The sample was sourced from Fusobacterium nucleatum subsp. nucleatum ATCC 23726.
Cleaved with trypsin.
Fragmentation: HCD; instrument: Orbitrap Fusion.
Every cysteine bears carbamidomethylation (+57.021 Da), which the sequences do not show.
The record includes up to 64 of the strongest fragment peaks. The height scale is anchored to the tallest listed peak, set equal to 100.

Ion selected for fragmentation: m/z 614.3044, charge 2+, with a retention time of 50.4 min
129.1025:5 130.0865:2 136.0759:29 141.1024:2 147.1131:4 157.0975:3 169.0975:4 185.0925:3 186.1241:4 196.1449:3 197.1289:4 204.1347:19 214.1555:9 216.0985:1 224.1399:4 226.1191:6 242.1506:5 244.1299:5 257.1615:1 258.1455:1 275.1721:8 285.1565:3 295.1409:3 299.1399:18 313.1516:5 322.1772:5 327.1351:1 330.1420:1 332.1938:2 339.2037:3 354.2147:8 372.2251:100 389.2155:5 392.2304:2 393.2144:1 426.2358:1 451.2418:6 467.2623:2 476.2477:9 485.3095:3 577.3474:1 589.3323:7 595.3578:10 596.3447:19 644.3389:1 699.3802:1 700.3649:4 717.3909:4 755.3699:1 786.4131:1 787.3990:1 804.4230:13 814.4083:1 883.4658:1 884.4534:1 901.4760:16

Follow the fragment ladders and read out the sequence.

The precursor appears at m/z 614.3044 with charge 2+; its neutral mass is 1226.594 Da.

y ions in order from the C-terminus, measured from water plus a proton (19.018):
y1 147.1131: +128.0953 = K
y2 275.1721: +128.0590 = Q
y3 332.1938: +57.0217 = G
y4 389.2155: +57.0217 = G
y5 476.2477: +87.0322 = S
y6 589.3323: +113.0846 = L/I
y7 717.3909: +128.0586 = Q
y8 804.4230: +87.0321 = S
y9 901.4760: +97.0530 = P
From the last y ion to the whole peptide (MH+): 326.13 = possibly Y + Y

Partial sequence: [gap 326.13]PSQLSGGQK. Leu and Ile weigh the same, so both are written L.

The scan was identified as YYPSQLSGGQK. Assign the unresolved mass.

The gap of 326.13 is YY, calculated 326.127.
Calculated mass 1226.593 Da; observed 1226.594 Da.

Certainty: 0.99
Fragment assignments: 147.1131 (y_1) | 275.1721 (y_2) | 332.1938 (y_3) | 389.2155 (y_4) | 476.2477 (y_5) | 589.3323 (y_6) | 717.3909 (y_7) | 804.4230 (y_8) | 901.4760 (y_9) | 451.2418 (y_9²⁺) | 327.1351 (b_2) | 129.1025 (y_1-H2O) | 130.0865 (y_1-NH3) | 257.1615 (y_2-H2O) | 258.1455 (y_2-NH3) | 699.3802 (y_7-H2O) | 700.3649 (y_7-NH3) | 786.4131 (y_8-H2O) | 787.3990 (y_8-NH3) | 883.4658 (y_9-H2O) | 884.4534 (y_9-NH3) | 299.1399 (a_2) | 295.1409 (internal PSQ-H2O) | 313.1516 (internal PSQ) | 330.1420 (internal SGGQ) | 426.2358 (internal PSQL) | 136.0759 (Imm-Y)